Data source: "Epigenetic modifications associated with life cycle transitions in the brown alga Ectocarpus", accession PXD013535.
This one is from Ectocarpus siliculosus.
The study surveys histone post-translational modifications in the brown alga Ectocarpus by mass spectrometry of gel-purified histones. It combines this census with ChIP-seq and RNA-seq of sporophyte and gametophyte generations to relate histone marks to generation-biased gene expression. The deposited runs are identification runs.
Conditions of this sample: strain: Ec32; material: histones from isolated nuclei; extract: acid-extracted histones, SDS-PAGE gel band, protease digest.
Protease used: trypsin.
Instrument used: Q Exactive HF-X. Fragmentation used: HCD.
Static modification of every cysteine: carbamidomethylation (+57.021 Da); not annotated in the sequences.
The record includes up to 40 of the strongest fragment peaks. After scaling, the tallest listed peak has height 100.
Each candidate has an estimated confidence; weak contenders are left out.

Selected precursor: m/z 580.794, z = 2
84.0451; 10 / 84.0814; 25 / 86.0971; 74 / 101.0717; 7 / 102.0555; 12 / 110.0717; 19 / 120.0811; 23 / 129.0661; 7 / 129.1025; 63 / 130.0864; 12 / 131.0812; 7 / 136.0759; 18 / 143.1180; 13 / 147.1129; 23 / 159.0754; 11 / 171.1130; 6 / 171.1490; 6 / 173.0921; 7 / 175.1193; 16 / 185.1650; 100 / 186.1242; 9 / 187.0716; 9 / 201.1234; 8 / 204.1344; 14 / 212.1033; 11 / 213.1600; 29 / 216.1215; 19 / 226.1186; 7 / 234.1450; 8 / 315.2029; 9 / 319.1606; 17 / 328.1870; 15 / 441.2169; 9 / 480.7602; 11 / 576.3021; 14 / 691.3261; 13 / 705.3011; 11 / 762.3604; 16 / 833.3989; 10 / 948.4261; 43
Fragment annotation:
147.1129  y1
204.1344  y2
319.1606  y3
576.3021  y6
691.3261  y7
762.3604  y8
833.3989  y9
948.4261  y10
213.1600  b2
328.1870  b3
129.1025  y1-H2O
130.0864  y1-NH3
186.1242  y2-H2O
185.1650  a2
131.0812  int GT-CO
159.0754  int GT
187.0716  int DA
201.1234  int TV
84.0814  Imm-K-NH3
86.0971  Imm-L/I
Best match: LVDAADGTVDGK (almost certain)
PTMs: none
Theoretical neutral mass: 1159.5721 Da
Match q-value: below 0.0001
Protein's organism: Ectocarpus siliculosus
Observed mass: 1159.573 Da